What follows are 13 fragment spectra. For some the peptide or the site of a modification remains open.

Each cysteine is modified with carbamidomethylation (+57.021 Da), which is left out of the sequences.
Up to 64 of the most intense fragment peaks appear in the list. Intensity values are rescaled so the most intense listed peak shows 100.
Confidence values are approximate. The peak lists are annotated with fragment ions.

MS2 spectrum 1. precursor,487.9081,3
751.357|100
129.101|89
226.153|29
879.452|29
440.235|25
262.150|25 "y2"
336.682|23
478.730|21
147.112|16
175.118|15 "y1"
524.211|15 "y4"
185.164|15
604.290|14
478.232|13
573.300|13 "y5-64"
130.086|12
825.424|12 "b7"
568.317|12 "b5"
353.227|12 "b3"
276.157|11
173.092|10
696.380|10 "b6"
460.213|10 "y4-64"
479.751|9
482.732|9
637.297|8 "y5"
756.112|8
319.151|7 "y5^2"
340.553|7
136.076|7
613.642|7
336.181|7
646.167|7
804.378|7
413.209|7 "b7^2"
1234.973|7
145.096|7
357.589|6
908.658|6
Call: RPVSQQEIM(+15.99)DSR
Assignment confidence: very strong
Lower-ranked matches: -
Chemical formula: C58H100N20O22S | Cleavages seen: 7 of 11 | Source protein: SANT domain-containing protein (ada-2, Q19953) | Observed mass: 1460.702 Da

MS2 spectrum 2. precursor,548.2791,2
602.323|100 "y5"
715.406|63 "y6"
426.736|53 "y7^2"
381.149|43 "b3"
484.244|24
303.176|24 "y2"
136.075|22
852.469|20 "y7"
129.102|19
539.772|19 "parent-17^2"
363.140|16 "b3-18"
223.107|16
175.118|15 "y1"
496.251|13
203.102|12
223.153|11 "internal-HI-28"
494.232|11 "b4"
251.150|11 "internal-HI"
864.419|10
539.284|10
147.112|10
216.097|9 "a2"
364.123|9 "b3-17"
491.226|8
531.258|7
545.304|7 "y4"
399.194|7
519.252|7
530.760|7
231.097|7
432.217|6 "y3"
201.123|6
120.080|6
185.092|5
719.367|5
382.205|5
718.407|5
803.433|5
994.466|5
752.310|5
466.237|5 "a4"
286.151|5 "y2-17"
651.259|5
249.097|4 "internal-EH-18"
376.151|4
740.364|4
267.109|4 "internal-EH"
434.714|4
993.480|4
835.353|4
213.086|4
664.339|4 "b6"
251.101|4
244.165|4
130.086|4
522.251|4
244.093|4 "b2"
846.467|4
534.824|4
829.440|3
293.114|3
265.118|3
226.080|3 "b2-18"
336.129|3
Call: NEHIGIEQR
Assignment confidence: very strong
Lower-ranked matches: -
Chemical formula: C45H74N16O16 | Cleavages seen: 7 of 8 | Source protein: Dicer-related helicase (drh-1, G5EDI8) | Observed mass: 1094.544 Da

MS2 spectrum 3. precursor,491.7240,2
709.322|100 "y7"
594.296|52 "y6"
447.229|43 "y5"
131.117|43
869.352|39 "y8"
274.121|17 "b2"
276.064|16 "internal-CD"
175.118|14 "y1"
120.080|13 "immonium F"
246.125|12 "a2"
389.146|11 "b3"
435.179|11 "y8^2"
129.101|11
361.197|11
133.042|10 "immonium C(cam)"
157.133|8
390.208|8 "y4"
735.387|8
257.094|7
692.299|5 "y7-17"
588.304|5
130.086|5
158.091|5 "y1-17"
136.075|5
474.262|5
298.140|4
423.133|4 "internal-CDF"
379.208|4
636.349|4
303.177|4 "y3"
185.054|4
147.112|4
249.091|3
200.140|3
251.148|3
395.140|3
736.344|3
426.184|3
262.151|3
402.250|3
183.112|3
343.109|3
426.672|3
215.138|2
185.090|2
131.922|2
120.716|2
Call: LCDFGSAGR
Assignment confidence: very strong
Lower-ranked matches: -
Chemical formula: C40H63N13O14S | Cleavages seen: 7 of 8 | Source protein: Serine/threonine-protein kinase PRP4 homolog (prpf-4, Q19727) | Observed mass: 981.433 Da

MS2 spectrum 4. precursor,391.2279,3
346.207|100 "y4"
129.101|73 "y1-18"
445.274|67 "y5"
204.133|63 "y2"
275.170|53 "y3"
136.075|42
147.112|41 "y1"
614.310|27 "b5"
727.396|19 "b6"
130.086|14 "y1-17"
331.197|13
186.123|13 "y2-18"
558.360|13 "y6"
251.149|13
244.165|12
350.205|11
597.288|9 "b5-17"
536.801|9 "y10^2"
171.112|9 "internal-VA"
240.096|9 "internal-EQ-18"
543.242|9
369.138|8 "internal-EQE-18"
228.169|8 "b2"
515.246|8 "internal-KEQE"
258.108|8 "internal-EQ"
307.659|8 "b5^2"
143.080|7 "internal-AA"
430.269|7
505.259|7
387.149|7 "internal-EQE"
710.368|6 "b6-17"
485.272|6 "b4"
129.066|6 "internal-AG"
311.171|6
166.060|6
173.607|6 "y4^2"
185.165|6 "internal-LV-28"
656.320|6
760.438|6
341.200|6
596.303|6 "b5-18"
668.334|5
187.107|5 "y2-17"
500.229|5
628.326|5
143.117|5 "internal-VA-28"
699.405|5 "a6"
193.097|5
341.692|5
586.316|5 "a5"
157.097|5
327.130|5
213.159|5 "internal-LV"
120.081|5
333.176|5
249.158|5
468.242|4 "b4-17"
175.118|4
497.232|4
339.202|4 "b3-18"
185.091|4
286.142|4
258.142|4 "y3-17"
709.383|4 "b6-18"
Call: VKEQELVAAGK
Assignment confidence: very strong
Lower-ranked matches: -
Chemical formula: C51H90N14O17 | Cleavages seen: 9 of 10 | Source protein: Ribosome-binding protein 1 (tcc-1, Q9GRZ9) | Observed mass: 1170.662 Da

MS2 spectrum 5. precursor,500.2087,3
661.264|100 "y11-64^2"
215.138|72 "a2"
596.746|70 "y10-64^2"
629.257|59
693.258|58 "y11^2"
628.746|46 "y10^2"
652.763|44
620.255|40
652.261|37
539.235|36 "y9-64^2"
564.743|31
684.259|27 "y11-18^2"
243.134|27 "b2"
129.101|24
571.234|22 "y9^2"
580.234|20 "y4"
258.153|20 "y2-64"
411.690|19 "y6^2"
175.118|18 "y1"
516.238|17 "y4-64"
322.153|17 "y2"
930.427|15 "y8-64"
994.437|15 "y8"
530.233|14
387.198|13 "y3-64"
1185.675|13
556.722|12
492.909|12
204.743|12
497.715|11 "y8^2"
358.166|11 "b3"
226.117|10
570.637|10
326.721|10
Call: IEDM(+15.99)GDNKEEM(+15.99)R
Assignment confidence: very strong
Lower-ranked matches: -
Chemical formula: C57H95N17O26S2 | Cleavages seen: 8 of 11 | Source protein: PH domain-containing protein (tbc-2, Q23419) | Observed mass: 1497.604 Da

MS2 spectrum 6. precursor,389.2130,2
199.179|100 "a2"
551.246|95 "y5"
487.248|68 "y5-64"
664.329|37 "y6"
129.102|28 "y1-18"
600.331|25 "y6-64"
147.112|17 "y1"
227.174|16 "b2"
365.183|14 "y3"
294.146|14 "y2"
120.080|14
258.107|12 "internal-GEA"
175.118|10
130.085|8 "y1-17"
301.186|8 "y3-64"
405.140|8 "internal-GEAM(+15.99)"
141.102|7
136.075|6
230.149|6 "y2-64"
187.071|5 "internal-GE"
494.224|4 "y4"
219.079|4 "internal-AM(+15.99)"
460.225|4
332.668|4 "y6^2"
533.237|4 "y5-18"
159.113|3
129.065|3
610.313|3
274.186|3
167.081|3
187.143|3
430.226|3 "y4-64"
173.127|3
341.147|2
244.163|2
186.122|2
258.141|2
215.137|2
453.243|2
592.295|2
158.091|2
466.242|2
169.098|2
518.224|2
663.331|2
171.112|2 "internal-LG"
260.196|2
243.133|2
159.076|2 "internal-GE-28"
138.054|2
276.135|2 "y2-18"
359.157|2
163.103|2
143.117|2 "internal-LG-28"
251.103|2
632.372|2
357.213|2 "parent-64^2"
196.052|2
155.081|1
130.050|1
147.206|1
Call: LLGEAM(+15.99)K
Assignment confidence: very strong
Lower-ranked matches: -
Chemical formula: C33H60N8O11S | Cleavages seen: 6 of 6 | Source protein: Mitochondrial prohibitin complex protein 2 (phb-2, P50093) | Observed mass: 776.411 Da

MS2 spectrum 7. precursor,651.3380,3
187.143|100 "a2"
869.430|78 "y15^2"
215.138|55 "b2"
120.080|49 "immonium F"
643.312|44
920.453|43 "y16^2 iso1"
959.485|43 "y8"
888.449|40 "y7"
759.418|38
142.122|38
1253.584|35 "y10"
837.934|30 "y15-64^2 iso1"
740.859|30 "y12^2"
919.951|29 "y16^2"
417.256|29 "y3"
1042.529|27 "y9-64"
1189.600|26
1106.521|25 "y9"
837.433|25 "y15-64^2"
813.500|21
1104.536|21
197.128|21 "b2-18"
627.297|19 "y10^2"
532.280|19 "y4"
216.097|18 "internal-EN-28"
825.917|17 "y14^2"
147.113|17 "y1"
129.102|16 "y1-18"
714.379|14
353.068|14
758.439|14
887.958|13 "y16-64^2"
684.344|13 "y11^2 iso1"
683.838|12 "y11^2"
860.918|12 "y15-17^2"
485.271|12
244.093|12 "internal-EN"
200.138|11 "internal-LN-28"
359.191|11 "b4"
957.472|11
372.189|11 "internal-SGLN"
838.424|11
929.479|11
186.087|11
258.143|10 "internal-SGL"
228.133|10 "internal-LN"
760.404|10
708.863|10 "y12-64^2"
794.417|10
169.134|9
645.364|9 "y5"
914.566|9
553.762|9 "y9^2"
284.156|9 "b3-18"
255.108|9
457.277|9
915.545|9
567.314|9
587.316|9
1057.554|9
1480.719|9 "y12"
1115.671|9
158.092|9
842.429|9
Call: ITSGLNLFM(+15.99)AENIDNRK
Assignment confidence: very strong
Lower-ranked matches: -
Chemical formula: C83H138N24O28S | Cleavages seen: 14 of 16 | Source protein: Protein sepa-1 (sepa-1, G5EC37) | Observed mass: 1950.992 Da

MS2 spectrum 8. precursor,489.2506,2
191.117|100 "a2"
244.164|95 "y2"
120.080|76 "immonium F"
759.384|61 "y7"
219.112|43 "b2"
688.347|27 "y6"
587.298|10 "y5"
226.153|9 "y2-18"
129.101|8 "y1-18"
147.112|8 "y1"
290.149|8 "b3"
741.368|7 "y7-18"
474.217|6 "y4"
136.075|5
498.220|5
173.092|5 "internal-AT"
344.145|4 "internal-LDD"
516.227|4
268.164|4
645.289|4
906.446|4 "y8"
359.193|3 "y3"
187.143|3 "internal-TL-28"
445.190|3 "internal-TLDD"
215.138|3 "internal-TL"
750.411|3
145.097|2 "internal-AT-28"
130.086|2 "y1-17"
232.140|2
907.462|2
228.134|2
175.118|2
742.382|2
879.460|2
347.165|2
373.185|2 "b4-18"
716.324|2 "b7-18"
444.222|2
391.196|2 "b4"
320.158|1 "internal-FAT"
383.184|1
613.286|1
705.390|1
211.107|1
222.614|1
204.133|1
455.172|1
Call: AFATLDDPK
Assignment confidence: very strong
Lower-ranked matches: -
Chemical formula: C44H68N10O15 | Cleavages seen: 8 of 8 | Source protein: Clustered mitochondria protein homolog (clu-1, P34466) | Observed mass: 976.487 Da

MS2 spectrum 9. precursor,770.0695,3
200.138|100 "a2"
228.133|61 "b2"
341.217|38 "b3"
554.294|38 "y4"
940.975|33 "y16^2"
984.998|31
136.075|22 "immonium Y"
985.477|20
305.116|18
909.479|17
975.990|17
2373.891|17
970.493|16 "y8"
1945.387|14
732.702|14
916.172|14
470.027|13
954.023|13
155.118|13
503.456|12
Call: NLLSPLTTIM(+15.99)THSISEPFYK
Assignment confidence: strong
Lower-ranked matches: -
Chemical formula: C105H166N24O32S | Cleavages seen: 5 of 19 | Source protein: Cullin-associated NEDD8-dissociated protein 1 (cand-1, G5ED41) | Observed mass: 2307.187 Da

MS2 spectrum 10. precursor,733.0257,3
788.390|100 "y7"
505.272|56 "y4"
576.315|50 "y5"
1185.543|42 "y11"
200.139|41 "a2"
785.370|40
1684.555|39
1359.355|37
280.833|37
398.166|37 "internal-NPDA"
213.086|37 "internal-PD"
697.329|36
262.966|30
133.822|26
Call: NIEM(+15.99)PALLNPDANPDAPNFK
Assignment confidence: weak
Lower-ranked matches: -
Observed mass: 2196.055 Da

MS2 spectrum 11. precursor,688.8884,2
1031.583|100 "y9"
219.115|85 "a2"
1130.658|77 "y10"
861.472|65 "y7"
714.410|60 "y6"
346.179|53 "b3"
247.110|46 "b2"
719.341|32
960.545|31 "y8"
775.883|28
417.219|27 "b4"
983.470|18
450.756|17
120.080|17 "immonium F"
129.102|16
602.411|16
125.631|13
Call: M(+15.99)VVAVFPLIESR
Assignment confidence: strong
Lower-ranked matches: -
Chemical formula: C63H105N15O17S | Cleavages seen: 5 of 11 | Source protein: Chondroitin sulfate synthase mig-22 (mig-22, P45895) | Observed mass: 1375.762 Da

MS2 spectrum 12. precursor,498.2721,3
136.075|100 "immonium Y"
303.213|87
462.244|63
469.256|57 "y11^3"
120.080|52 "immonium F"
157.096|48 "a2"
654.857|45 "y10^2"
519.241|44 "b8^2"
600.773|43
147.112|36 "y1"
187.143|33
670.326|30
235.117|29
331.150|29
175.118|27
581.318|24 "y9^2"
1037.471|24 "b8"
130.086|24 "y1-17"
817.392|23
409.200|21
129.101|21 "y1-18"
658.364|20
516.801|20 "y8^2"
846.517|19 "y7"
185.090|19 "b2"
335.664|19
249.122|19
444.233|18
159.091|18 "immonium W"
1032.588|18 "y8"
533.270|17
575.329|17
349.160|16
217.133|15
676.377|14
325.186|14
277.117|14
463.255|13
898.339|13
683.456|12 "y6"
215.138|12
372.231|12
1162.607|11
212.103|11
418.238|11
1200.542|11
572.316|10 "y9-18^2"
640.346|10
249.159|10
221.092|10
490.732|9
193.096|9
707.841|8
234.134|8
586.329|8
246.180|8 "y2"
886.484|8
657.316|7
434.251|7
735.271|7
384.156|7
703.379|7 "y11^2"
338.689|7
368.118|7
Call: SPFEWYARPIVK
Assignment confidence: very strong
Lower-ranked matches: -
Chemical formula: C73H105N17O17 | Cleavages seen: 9 of 11 | Source protein: Tudor domain-containing protein (ekl-1, Q19731) | Observed mass: 1491.794 Da

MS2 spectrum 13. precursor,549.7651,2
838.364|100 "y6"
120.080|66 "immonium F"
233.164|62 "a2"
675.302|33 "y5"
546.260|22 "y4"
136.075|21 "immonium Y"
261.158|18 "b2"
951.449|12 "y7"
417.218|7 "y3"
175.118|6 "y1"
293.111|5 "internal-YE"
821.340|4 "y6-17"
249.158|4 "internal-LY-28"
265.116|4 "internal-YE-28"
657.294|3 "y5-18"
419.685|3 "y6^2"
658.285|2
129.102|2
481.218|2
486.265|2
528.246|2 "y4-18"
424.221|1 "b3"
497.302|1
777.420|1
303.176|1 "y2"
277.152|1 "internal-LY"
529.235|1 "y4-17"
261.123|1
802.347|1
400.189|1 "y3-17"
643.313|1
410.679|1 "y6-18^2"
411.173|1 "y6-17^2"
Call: FLYEENQR
Assignment confidence: very strong
Lower-ranked matches: -
Chemical formula: C49H71N13O16 | Cleavages seen: 7 of 7 | Observed mass: 1097.516 Da

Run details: organism=Caenorhabditis elegans. Sample conditions: material: embryos; treatment: heat stress (26 °C); extract: GFP-Trap immunoprecipitation. Protease used: trypsin. MS/MS on Orbitrap Exploris 480, fragmentation by HCD.